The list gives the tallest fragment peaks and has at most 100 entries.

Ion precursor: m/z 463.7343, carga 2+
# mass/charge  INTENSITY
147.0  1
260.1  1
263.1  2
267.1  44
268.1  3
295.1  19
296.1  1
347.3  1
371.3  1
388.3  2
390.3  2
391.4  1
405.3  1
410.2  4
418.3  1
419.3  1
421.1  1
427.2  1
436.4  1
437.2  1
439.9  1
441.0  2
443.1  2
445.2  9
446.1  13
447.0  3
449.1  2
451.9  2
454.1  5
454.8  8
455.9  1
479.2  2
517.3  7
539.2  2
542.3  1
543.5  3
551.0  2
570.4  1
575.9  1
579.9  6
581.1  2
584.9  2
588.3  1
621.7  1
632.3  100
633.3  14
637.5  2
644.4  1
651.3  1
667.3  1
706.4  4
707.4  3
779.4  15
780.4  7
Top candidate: FFDEQIK
Conf.: 0.99
Modified residues: none; Elemental formula: C44H63N9O13; Precursor error: -0.5 ppm; Matched intensity: 67%; Backbone bonds with an ion: 3 of 6; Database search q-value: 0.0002; Residues whose order the peaks leave open: E4-K7
Assigned peaks: 267.1 a2+; 295.1 b2+; 390.3 y6++; 410.2 b3+; 454.8 p-H2O++; 517.3 y4+; 632.3 y5+; 633.3 y5+ 13C; 779.4 y6+

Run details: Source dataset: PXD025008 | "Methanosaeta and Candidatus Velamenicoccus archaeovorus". The sample: run type: fraction series; organism: Methanosaeta and Candidatus Velamenicoccus archaeovorus (enrichment culture); material: cells; medium: methanogenic medium with limonene as carbon source; extract: 10 000 S pellet (10kS cells); fraction: gel slice 01. Proteins were proteolysed with trypsin. Run on LTQ Orbitrap Velos, fragmented with CID. MS2 resolution: low (0.5 m/z tolerance).